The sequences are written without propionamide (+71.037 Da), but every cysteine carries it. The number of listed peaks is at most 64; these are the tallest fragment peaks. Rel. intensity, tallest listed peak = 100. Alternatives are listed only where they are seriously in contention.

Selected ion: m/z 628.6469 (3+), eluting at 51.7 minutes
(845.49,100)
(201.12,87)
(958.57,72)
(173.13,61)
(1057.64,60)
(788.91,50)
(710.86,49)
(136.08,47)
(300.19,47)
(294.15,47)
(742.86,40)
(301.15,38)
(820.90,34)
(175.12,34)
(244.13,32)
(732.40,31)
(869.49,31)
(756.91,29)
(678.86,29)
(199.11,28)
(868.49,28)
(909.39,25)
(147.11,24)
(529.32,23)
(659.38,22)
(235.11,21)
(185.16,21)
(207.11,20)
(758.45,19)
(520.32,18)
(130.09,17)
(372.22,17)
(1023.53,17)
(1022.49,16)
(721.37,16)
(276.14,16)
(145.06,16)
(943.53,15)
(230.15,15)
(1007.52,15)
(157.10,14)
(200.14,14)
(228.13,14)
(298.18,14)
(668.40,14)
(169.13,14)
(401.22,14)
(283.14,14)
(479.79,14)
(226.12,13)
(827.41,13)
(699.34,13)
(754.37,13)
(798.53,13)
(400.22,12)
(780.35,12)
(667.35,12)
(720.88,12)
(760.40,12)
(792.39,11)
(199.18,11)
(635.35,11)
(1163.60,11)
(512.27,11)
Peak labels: 130.09: y_1-NH3 | 145.06: b_2 | 147.11: y_1 | 226.12: b_3-H2O | 230.15: y_2-CH4SO | 244.13: b_3 | 276.14: y_2-H2O | 283.14: b_4-H2O | 294.15: y_2 | 301.15: b_4 | 372.22: a_5 | 400.22: b_5 | 520.32: y_4 | 635.35: y_5 | 667.35: y_12-CH4SO++ | 668.40: y_6-CH4SO | 699.34: y_12++ | 710.86: y_13-CH4SO++ | 732.40: y_6 | 742.86: y_13++ | 760.40: y_14-CH4SO++ | 788.91: y_15-CH4SO++ | 792.39: y_14++ | 820.90: y_15++ | 1023.53: y_8
Proposed sequence: SGVGVSSMGVM[Dioxidation]KPDLIM[Oxidation]K - high, 85%
Modified residues: dioxidation on M11 and oxidation on M17
Formula: C78H138N20O27S3
Theoretical neutral mass: 1882.9202 Da
Mass error: -0.7 ppm
Observed mass: 1882.919 Da
Residues whose order the peaks leave open: S1-G2, S7-V10, M11-K12

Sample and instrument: Recorded for this sample: method: Q Exactive HF. The digest was prepared with trypsin. Which fragmentation method? HCD.